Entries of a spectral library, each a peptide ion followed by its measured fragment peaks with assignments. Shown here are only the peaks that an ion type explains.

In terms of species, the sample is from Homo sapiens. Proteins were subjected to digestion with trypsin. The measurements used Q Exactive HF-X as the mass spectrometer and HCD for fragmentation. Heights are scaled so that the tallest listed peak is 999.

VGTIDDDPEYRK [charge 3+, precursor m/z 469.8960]
102.055 [260] "imm. E"
129.102 [999] "a2"
130.086 [291] "y1-17"
136.075 [629] "imm. Y"
147.112 [449] "y1"
157.097 [209] "b2"
240.134 [138] "b3-18"
258.145 [164] "b3"
346.689 [639] "y5^2"
461.723 [100] "y7^2"
464.225 [501] "p-17^3"
519.229 [228] "y8^2"
595.322 [136] "y4"
626.287 [155] "y10^2"
654.802 [170] "y11^2"
692.373 [554] "y5"
807.392 [110] "y6"
922.418 [135] "y7"
1037.444 [229] "y8"
Estimated probability: 0.99

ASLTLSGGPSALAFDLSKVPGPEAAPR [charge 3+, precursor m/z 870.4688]
187.144 [142] "LT-28 internal"
197.128 [74] "VP internal"
201.123 [81] "SL internal"
215.138 [163] "LT internal"
216.136 [30] "SK internal"
254.150 [263] "b3-18"
256.126 [25] "PSA internal"
272.164 [81] "b3"
284.160 [111] "SLT-18 internal"
302.172 [84] "SLT internal"
343.206 [32] "y3"
355.197 [331] "b4-18"
373.208 [225] "b4"
397.710 [32] "y8^2"
414.245 [59] "y4"
415.254 [28] "SLTL internal"
458.295 [43] "a5"
468.283 [132] "b5-18"
486.290 [43] "b5"
555.310 [41] "b6-18"
640.340 [37] "y6"
669.360 [27] "b8-18"
697.358 [60] "y7"
742.391 [26] "y14^2"
776.403 [25] "y8-18"
777.906 [33] "y15^2"
794.413 [999] "y8"
834.449 [58] "y16^2"
893.481 [175] "y9"
962.024 [188] "y19^2"
990.536 [152] "y20^2"
1019.043 [340] "y21^2"
1021.577 [71] "y10"
1025.536 [27] "b22-17^2"
1054.052 [36] "y22-17^2"
1062.557 [678] "y22^2"
1108.611 [129] "y11"
1110.595 [27] "y23-17^2"
1119.101 [223] "y23^2"
1169.633 [94] "b25^2"
1221.702 [94] "y12"
1336.719 [124] "y13"
1483.787 [107] "y14"
1554.827 [128] "y15"
1667.897 [40] "y16"
Estimated probability: 0.99

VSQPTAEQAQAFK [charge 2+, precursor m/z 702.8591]
101.071 [999] "imm. Q"
102.056 [23] "imm. E"
120.080 [91] "imm. F"
129.102 [125] "y1-18"
130.086 [69] "y1-17"
147.112 [150] "y1"
155.081 [29] "TA-18 internal"
159.113 [55] "a2"
169.097 [116] "b2-18"
171.112 [73] "PT-28 internal"
172.108 [25] "QA-28 internal"
173.091 [32] "TA internal"
181.097 [36] "PT-18 internal"
187.108 [84] "b2"
198.086 [44] "SQ-18 internal"
199.107 [62] "PT internal"
200.103 [25] "QA internal"
216.098 [118] "SQ internal"
294.181 [112] "y2"
297.155 [258] "b3-18"
315.165 [29] "b3"
329.143 [18] "AEQ internal"
365.215 [80] "y3"
399.185 [49] "PTAE internal"
476.248 [23] "y4-17"
493.272 [48] "y4"
527.249 [43] "PTAEQ internal"
545.780 [320] "y10^2"
564.313 [83] "y5"
598.280 [35] "PTAEQA internal"
600.803 [188] "y11-18^2"
675.342 [35] "y6-17"
692.373 [85] "y6"
821.416 [152] "y7"
892.453 [134] "y8"
975.484 [18] "y9-18"
993.502 [98] "y9"
1072.540 [47] "y10-18"
1073.527 [37] "y10-17"
1090.551 [776] "y10"
Estimated probability: 0.99